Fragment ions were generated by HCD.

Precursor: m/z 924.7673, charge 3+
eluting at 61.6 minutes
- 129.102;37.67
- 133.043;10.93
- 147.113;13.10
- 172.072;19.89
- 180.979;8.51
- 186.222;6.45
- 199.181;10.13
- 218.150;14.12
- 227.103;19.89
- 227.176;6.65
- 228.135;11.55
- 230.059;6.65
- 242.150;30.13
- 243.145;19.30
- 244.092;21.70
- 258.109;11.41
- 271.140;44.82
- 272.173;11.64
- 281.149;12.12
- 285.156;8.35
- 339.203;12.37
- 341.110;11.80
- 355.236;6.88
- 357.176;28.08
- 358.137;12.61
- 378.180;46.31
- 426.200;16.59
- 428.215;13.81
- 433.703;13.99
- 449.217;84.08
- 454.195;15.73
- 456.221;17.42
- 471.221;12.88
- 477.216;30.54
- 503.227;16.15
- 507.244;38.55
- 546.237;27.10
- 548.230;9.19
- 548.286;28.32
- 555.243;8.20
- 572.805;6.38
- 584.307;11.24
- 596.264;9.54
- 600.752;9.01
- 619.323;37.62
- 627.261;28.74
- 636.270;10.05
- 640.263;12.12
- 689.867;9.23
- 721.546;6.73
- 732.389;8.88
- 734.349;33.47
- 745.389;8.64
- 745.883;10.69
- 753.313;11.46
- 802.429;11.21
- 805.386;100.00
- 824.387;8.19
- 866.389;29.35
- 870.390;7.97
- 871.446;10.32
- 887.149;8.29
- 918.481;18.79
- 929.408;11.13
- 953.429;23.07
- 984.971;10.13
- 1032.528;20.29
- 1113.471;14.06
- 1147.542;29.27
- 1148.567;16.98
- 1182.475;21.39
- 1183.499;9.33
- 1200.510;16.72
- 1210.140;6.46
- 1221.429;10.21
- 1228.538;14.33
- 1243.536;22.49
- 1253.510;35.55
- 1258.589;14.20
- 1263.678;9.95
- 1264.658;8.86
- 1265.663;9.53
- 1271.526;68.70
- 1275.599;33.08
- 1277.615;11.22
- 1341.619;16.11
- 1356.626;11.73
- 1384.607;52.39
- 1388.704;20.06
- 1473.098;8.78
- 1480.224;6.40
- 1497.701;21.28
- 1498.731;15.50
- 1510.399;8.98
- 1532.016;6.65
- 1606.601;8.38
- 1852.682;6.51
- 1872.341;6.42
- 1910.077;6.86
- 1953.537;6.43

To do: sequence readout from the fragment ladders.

Precursor at m/z 924.7673 and 3+, hence neutral mass 2771.280 Da.

y fragments, read from the C-terminus, starting with one water and one proton (19.018):
y1 147.113: +128.095 = K
y2 218.150: +71.037 = A
y3 378.180: +160.030 = C(+57.02)
y4 449.217: +71.037 = A
y5 548.286: +99.069 = V
y6 619.323: +71.037 = A
y7 734.349: +115.026 = D
y8 805.386: +71.037 = A
y9 918.481: +113.095 = L/I
y10 1032.528: +114.047 = N
y11 1147.542: +115.014 = D
y12 1275.599: +128.057 = Q
Intact peptide (MH+) less the final y ion: 1496.69 = a gap, not read here

b ions: N-terminus first, starting mass one proton (1.007):
b2 172.072: +171.065 = a gap that may be G + N (this step gives no order)
b3 271.140: +99.068 = V
b5 456.221: +185.081 = a gap that may be A + N, or G + Q (this step gives no order)
b7 753.313: +297.092 = a gap that may be C(+57.02) + H (this step gives no order)
b8 866.389: +113.076 = L/I
b9 953.429: +87.040 = S
b10 1113.471: +160.042 = C(+57.02)
b11 1200.510: +87.039 = S
b(n) 1497.701: +297.191 = a gap, not read here

These singly charged ions give only part of the sequence: (171.065 Da)V(185.081 Da)(297.092 Da)LSC[Carbamidomethyl]S(297.191 Da)QDNLADAVAC[Carbamidomethyl]AK. Mass does not tell L from I, so L stands for either.

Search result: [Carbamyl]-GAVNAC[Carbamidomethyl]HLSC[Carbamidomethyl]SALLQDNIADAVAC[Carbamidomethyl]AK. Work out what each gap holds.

[Carbamyl]-GA weighs 171.064, for the gap of 171.065.
NA weighs 185.080, for the gap of 185.081.
C[Carbamidomethyl]H weighs 297.090, for the gap of 297.092.
ALL weighs 297.205, for the gap of 297.191.
The peptide's calculated mass is 2771.279 Da.

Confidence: very strong
What each peak is: 805.386: y8 | 449.217: y4 | 1271.526: b12 | 1384.607: b13 | 378.180: y3 | 271.140: b3 | 129.102: y1-H2O | 619.323: y6 | 1253.510: b12-H2O | 734.349: y7 | 1275.599: y12 | 477.216: b9^2 | 242.150: int LQ | 866.389: b8 | 1147.542: y11 | 627.261: b12-H2O^2 | 548.286: y5 | 357.176: int LQD | 953.429: b9 | 1243.536: a12 | 244.092: int QD | 1182.475: b11-H2O | 1497.701: b14 | 1032.528: y10 | 1388.704: y13 | 172.072: b2 | 243.145: a3 | 918.481: y9 | 456.221: b5 | 1200.510: b11 | 1258.589: y12-NH3 | 218.150: y2 | 1113.471: b10 | 433.703: b8^2 | 147.113: y1 | 471.221: int LQDN | 358.137: int QDN | 228.135: int NI | 753.313: b7 | 258.109: int ADA | 133.043: imm C(cam) | 199.181: int LL-CO | 636.270: b12^2 | 548.230: b10-H2O^2 | 600.752: b11^2 | 285.156: int AVN | 355.236: int LLQ | 227.176: int LL